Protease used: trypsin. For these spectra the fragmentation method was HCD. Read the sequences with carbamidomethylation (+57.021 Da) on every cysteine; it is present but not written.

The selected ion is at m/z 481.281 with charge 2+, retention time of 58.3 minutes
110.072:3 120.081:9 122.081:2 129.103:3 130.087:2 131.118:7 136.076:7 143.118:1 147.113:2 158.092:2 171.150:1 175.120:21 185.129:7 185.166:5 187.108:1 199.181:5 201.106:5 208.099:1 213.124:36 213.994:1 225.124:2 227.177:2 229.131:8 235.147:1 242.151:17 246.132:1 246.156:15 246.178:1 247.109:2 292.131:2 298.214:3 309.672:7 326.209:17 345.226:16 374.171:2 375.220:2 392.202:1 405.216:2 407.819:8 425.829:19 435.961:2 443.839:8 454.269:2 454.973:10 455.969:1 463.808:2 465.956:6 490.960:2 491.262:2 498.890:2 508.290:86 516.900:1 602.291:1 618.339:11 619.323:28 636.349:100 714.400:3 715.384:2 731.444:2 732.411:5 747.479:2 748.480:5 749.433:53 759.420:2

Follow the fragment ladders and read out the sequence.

For the precursor at m/z 481.281 in charge state 2+, the neutral mass is 960.547 Da.

y ladder (C-terminus first), start = water + proton (19.018):
y1 175.120: +156.102 = R
y2 246.156: +71.036 = A
y3 345.226: +99.070 = V
y4 508.290: +163.064 = Y
y5 636.349: +128.059 = Q
y6 749.433: +113.084 = L/I
Last y -> MH+ (whole peptide): 212.12 = an unread stretch

b ladder from the N-terminus, baseline proton = 1.007:
b? 213.124: +212.117 = an unread stretch
b? 326.209: +113.085 = L/I
b? 454.269: +128.060 = Q

The steps fix [212.117 Da]LQYVAR, where a mass stands for residues that they leave open. L stands for leucine or isoleucine, which have the same mass.

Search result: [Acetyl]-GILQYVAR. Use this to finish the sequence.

212.117: [Acetyl]-GI, 212.116 by calculation
Calculated mass 960.539 Da; observed 960.547 Da.

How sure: 99%
Peak annotations: 136.08 -> imm(Y); 158.09 -> y1-NH3; 175.12 -> y1; 185.13 -> a2; 199.18 -> int. IL-CO; 213.12 -> b2; 227.18 -> int. IL; 229.13 -> y2-NH3; 242.15 -> int. LQ; 246.13 -> y4-NH3++; 246.16 -> y2; 292.13 -> int. QY; 298.21 -> a3; 326.21 -> b3; 345.23 -> y3; 375.22 -> y6++; 405.22 -> int. LQY; 454.27 -> b4; 491.26 -> y4-NH3; 508.29 -> y4; 619.32 -> y5-NH3; 636.35 -> y5; 732.41 -> y6-NH3; 749.43 -> y6